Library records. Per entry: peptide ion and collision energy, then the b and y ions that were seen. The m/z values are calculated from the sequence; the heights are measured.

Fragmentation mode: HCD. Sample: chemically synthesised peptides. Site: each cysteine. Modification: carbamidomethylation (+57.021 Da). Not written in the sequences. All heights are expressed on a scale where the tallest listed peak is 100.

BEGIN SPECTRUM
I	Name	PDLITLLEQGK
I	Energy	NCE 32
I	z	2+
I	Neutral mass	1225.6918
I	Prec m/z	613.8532
# mass/charge	Relative intensity (%)	Annotation
147.113	3	y1
204.134	9	y2
213.087	88	b2
326.171	94	b3
332.193	20	y3
439.255	14	b4
461.235	20	y4
540.303	5	b5
574.320	28	y5
653.387	5	b6
687.404	26	y6
766.471	1	b7
788.451	100	y7
901.535	43	y8
1014.619	28	y9
1129.646	25	y10
END SPECTRUM

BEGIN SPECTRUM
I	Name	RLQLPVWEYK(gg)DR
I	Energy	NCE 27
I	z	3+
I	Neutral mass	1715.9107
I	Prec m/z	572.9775
# mass/charge	Relative intensity (%)	Annotation
175.119	7	y1
256.171	4	b4²⁺
290.146	7	y2
304.698	23	b5²⁺
348.177	8	y4²⁺
398.251	9	b3
447.271	9	b7²⁺
505.738	21	y6²⁺
511.335	76	b4
511.793	4	b8²⁺
532.284	23	y3
603.799	6	y8²⁺
695.347	70	y4
707.456	100	b6
824.390	60	y5
893.536	26	b7
1010.469	49	y6
1022.578	14	b8
1109.537	5	y7
1206.590	3	y8
END SPECTRUM

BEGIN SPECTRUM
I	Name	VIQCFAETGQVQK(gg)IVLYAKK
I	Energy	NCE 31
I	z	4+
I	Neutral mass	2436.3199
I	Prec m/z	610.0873
# mass/charge	Relative intensity (%)	Annotation
147.113	17	y1
213.160	46	b2
255.158	2	y4²⁺
275.208	19	y2
311.700	3	y5²⁺
341.218	24	b3
346.245	29	y3
361.234	4	y6²⁺
417.776	2	y7²⁺
496.968	2	y12³⁺
501.249	32	b4
509.308	55	y4
530.651	9	y13³⁺
538.845	13	y8²⁺
602.874	17	y9²⁺
622.392	60	y5
646.367	3	y16³⁺
648.317	26	b5
652.408	43	y10²⁺
699.710	11	y17³⁺
716.438	13	y11²⁺
719.354	16	b6
721.461	48	y6
742.396	10	y18³⁺
744.948	78	y12²⁺
795.472	100	y13²⁺
802.398	5	b13²⁺
834.545	22	y7
848.397	11	b7
859.994	58	y14²⁺
895.512	44	y15²⁺
969.046	25	y16²⁺
1049.062	10	y17²⁺
1076.683	13	y8
1204.741	13	y9
1303.810	6	y10
1488.890	2	y12
END SPECTRUM

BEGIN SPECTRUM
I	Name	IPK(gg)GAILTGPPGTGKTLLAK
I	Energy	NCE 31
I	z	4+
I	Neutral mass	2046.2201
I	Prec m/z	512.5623
# mass/charge	Relative intensity (%)	Annotation
147.113	12	y1
211.144	2	b2
218.150	8	y2
244.166	1	y7³⁺
331.234	3	y3
347.716	3	b6²⁺
361.557	8	y11³⁺
404.258	2	b7²⁺
414.247	4	y13³⁺
444.318	2	y4
444.779	2	y9²⁺
453.282	3	b3
454.782	5	b8²⁺
483.293	1	b9²⁺
493.306	26	y10²⁺
510.303	2	b4
541.832	100	y11²⁺
545.366	3	y5
570.343	58	y12²⁺
581.341	35	b5
608.856	1	b12²⁺
620.867	74	y13²⁺
645.386	3	y19³⁺
677.409	13	y14²⁺
694.425	71	b6
730.482	4	y7
769.469	1	y16²⁺
807.509	15	b7
888.551	7	y9
985.604	33	y10
1082.657	1	y11
END SPECTRUM

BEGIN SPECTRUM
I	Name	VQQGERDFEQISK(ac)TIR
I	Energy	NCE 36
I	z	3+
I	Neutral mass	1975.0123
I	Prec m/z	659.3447
# mass/charge	Relative intensity (%)	Annotation
175.119	20	y1
228.134	27	b2
288.203	4	y2
389.251	10	y3
559.356	5	y4
646.388	56	y5
717.889	5	y11²⁺
759.472	26	y6
810.921	48	y13²⁺
874.950	100	y14²⁺
887.531	20	y7
901.458	5	b15²⁺
938.979	14	y15²⁺
1016.573	9	y8
1089.496	9	b9
1163.642	5	y9
1217.555	10	b10
END SPECTRUM

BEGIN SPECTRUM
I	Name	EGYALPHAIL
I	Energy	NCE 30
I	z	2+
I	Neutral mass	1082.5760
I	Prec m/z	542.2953
# mass/charge	Relative intensity (%)	Annotation
132.102	34	y1
187.071	16	b2
245.186	8	y2
350.135	15	b3
421.172	6	b4
449.263	2	y8²⁺
453.282	21	y4
550.335	100	y5
663.419	30	y6
734.456	24	y7
897.519	5	y8
952.489	3	b9
954.541	4	y9
END SPECTRUM

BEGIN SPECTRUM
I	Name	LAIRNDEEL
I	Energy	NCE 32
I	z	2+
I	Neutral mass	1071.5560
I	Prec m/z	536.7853
# mass/charge	Relative intensity (%)	Annotation
132.102	48	y1
185.128	26	b2
406.717	10	b7²⁺
683.383	45	b6
775.358	9	y6
812.426	100	b7
888.442	40	y7
941.469	87	b8
959.479	26	y8
END SPECTRUM

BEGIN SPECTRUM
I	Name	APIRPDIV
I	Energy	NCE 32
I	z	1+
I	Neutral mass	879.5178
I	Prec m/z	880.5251
# mass/charge	Relative intensity (%)	Annotation
169.097	6	b2
231.170	2	y2
282.181	4	b3
438.282	42	b4
443.250	10	y4
535.335	2	b5
599.351	5	y5
650.362	100	b6
712.435	2	y6
763.446	13	b7
END SPECTRUM

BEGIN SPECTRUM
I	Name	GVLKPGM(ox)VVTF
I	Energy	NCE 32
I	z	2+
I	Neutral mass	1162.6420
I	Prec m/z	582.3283
# mass/charge	Relative intensity (%)	Annotation
157.097	18	b2
166.086	63	y1
267.134	100	y2
270.181	8	b3
350.197	17	b7²⁺
398.276	3	b4
399.731	4	b8²⁺
499.789	10	b10²⁺
552.350	4	b6
699.386	47	b7
766.380	9	y7
798.454	64	b8
894.475	6	y8
897.523	30	b9
998.570	7	b10
1007.559	6	y9
END SPECTRUM

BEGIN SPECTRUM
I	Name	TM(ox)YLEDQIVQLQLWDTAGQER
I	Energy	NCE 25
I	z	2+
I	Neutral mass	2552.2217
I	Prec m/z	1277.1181
# mass/charge	Relative intensity (%)	Annotation
175.119	14	y1
249.090	16	b2
304.162	18	y2
412.154	32	b3
432.220	9	y3
489.242	40	y4
525.238	18	b4
560.279	25	y5
654.280	18	b5
661.326	39	y6
769.307	16	b6
776.353	79	y7
897.366	32	b7
962.433	100	y8
1010.450	61	b8
1075.517	77	y9
1109.518	46	b9
1153.077	7	y19²⁺
1203.575	93	y10
1237.577	28	b10
1316.659	61	y11
1350.661	39	b11
1444.718	93	y12
1478.720	18	b12
1543.786	88	y13
1591.804	21	b13
1656.870	19	y14
1777.883	4	b14
1784.929	11	y15
1899.956	11	y16
END SPECTRUM

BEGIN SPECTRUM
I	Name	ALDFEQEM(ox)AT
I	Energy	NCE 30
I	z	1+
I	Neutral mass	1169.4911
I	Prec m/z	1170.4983
# mass/charge	Relative intensity (%)	Annotation
185.128	21	b2
191.103	8	y2
300.155	100	b3
338.138	29	y3
447.224	23	b4
467.181	16	y4
576.266	54	b5
595.239	16	y5
704.325	32	b6
833.368	53	b7
1051.440	7	b9
END SPECTRUM

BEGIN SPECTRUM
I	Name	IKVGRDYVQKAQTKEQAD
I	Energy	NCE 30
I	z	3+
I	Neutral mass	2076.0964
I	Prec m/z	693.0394
# mass/charge	Relative intensity (%)	Annotation
134.045	20	y1
205.082	30	y2
242.186	30	b2
341.255	10	b3
466.272	30	b8²⁺
509.762	30	y9²⁺
530.301	40	b9²⁺
590.278	20	y5
594.348	60	b10²⁺
629.867	80	b11²⁺
669.404	20	b6
691.326	40	y6
693.896	40	b12²⁺
704.857	10	y12²⁺
744.420	20	b13²⁺
808.468	30	b14²⁺
819.384	30	y7
868.932	20	y15²⁺
872.989	20	b15²⁺
890.421	70	y8
918.466	100	y16²⁺
931.536	30	b8
937.018	20	b16²⁺
982.513	20	y17²⁺
1018.516	30	y9
1059.595	40	b9
END SPECTRUM